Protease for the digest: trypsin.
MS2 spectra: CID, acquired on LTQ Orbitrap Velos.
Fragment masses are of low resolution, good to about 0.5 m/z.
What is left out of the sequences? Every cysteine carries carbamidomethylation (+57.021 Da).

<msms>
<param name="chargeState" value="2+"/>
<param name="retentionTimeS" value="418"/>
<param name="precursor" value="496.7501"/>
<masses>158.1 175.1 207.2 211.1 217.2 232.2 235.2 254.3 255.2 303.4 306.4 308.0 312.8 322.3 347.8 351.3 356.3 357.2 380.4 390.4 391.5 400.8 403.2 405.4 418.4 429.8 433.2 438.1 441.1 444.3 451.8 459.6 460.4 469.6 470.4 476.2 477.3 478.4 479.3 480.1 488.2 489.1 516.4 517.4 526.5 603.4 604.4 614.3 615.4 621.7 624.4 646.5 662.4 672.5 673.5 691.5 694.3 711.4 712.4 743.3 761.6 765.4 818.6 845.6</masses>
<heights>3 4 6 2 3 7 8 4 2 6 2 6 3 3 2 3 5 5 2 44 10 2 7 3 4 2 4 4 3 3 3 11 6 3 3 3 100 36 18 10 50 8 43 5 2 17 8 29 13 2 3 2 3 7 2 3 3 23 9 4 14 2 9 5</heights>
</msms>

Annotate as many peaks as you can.
mz,ion
175.1,y1
232.2,y2
303.4,y3
390.4,y4
477.3,y5
614.3,y6
711.4,y7
211.1,b2
516.4,b5
603.4,b6
761.6,b8
818.6,b9
672.5,b7-H2O
254.3,a3
351.3,a4
488.2,p-H2O++
391.5,y4 M+1
478.4,y5 M+1
517.4,b5 M+1
604.4,b6 M+1
615.4,y6 M+1
712.4,y7 M+1

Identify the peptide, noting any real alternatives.
[Gln->pyro-Glu]-QVAPHSSAGR - 0.99